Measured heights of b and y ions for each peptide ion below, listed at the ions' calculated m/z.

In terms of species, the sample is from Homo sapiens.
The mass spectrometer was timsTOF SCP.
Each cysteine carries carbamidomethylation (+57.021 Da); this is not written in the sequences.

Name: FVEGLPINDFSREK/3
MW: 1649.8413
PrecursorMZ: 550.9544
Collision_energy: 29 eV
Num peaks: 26
247.144 247 b2
333.682 72 y5 2+
376.187 60 b3
391.196 52 y6 2+
432.257 33 y3
433.208 50 b4
448.217 207 y7 2+
504.759 130 y8 2+
519.289 51 y4
546.292 92 b5
553.285 999 y9 2+
609.828 83 y10 2+
638.338 79 y11 2+
643.345 68 b6
666.357 128 y5
702.859 223 y12 2+
752.394 171 y13 2+
752.875 121 b13 2+
756.429 53 b7
781.384 192 y6
895.427 302 y7
985.499 23 b9
1008.511 32 y8
1105.564 91 y9
1218.648 36 y10
1275.669 37 y11

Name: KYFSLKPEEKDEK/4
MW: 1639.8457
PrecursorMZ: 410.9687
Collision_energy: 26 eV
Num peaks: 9
276.155 661 y2
391.182 677 y3
439.234 999 b3
519.277 566 y4
526.266 677 b4
601.817 496 y10 2+
648.320 881 y5
777.362 904 y6
874.415 645 y7

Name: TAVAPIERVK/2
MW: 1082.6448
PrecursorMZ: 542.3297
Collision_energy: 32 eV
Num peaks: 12
272.160 351 b3
343.198 224 b4
402.282 399 y3
440.250 390 b5
531.325 620 y4
553.334 156 b6
644.409 481 y5
741.462 999 y6
812.499 818 y7
911.567 110 y8
937.547 229 b9
982.604 156 y9

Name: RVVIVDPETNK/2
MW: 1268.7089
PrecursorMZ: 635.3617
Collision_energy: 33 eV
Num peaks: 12
362.203 261 y3
468.329 220 b4
491.246 371 y4
567.398 208 b5
588.299 851 y5
682.425 999 b6
779.477 360 b7
802.394 216 y7
908.520 454 b8
915.478 397 y8
1009.568 254 b9
1123.611 276 b10